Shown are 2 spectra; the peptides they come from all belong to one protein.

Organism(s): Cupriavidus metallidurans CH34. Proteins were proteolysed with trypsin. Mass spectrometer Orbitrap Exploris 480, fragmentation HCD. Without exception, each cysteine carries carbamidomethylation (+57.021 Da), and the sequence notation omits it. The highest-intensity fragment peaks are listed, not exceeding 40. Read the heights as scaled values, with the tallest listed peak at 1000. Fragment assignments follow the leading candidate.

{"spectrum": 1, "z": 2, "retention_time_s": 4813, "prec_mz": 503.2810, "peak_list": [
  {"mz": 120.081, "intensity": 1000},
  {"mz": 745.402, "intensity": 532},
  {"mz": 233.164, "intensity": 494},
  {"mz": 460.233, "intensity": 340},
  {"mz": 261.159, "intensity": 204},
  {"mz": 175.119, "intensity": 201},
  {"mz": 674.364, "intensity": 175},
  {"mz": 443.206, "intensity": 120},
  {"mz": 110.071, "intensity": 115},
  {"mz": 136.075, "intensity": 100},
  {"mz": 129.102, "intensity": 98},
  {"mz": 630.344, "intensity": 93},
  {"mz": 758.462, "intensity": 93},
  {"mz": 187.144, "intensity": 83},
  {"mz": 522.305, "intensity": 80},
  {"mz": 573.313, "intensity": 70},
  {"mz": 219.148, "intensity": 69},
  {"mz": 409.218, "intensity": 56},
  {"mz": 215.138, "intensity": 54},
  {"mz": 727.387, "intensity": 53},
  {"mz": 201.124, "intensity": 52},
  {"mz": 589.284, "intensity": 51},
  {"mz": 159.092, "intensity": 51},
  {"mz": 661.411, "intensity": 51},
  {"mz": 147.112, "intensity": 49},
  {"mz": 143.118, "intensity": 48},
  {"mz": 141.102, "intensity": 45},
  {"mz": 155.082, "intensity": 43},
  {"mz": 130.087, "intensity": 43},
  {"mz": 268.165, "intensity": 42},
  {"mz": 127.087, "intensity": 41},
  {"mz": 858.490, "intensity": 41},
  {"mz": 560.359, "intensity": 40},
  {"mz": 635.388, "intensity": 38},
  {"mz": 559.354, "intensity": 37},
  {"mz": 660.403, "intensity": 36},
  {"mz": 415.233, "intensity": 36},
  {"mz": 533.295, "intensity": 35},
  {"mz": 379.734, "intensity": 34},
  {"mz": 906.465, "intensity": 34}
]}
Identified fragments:
m/z 175.119: y1
m/z 460.233: y4
m/z 573.313: y5
m/z 674.364: y6
m/z 745.402: y7
m/z 858.490: y8
m/z 261.159: b2
m/z 443.206: y4-NH3
m/z 727.387: y7-H2O
m/z 415.233: b4-H2O
m/z 233.164: a2
m/z 187.144: TI-CO internal
m/z 215.138: TI internal
m/z 120.081: imm F
Ranking:
#1 FLATIPMGR (almost certain)

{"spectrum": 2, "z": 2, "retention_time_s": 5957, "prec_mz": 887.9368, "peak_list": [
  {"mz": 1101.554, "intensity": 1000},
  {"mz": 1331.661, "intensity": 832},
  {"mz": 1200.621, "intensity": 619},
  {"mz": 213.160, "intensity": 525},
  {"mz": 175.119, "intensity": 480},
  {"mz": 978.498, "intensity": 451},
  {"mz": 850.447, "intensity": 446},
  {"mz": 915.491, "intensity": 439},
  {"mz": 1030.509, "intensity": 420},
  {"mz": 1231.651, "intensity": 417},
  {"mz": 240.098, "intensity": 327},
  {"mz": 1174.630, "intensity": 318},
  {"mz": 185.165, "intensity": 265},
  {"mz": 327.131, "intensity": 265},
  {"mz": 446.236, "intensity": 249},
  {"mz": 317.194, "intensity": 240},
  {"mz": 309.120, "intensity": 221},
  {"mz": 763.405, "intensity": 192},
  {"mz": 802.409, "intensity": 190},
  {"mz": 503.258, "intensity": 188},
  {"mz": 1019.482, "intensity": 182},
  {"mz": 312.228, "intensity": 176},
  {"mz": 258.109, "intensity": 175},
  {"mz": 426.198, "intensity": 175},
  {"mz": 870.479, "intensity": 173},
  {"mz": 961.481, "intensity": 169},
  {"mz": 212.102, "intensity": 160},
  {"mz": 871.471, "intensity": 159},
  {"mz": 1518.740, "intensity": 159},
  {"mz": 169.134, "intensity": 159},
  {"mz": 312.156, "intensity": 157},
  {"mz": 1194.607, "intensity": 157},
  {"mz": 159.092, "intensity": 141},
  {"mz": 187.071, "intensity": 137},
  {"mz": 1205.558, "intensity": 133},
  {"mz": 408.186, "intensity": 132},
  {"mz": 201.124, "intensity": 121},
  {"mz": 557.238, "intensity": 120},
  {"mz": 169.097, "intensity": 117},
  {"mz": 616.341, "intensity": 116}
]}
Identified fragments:
m/z 175.119: y1
m/z 446.236: y4
m/z 802.409: y7
m/z 915.491: y8
m/z 1030.509: y9
m/z 1101.554: y10
m/z 1200.621: y11
m/z 1331.661: y12
m/z 187.071: b2
m/z 258.109: b3
m/z 240.098: b3-H2O
m/z 327.131: b4-H2O
m/z 426.198: b5-H2O
m/z 557.238: b6-H2O
Ranking:
#1 EGASVMVADLNLEAAER (almost certain)
Apparently also in the isolation window: EQDGDGPVQSFLADAAR, charge 2, m/z 888.41; its peaks: y3 317.194, y5 503.258, y6 616.341, y7 763.405, y8 850.447, y9 978.498, y11 1174.630, y12 1231.651

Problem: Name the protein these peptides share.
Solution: Alcohol dehydrogenase (tsaC, Q1LQL5).

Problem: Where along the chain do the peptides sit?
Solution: EGASVMVADLNLEAAER (29-45), FLATIPMGR (210-218).

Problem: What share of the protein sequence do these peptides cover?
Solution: 26 out of 253 residues (10%).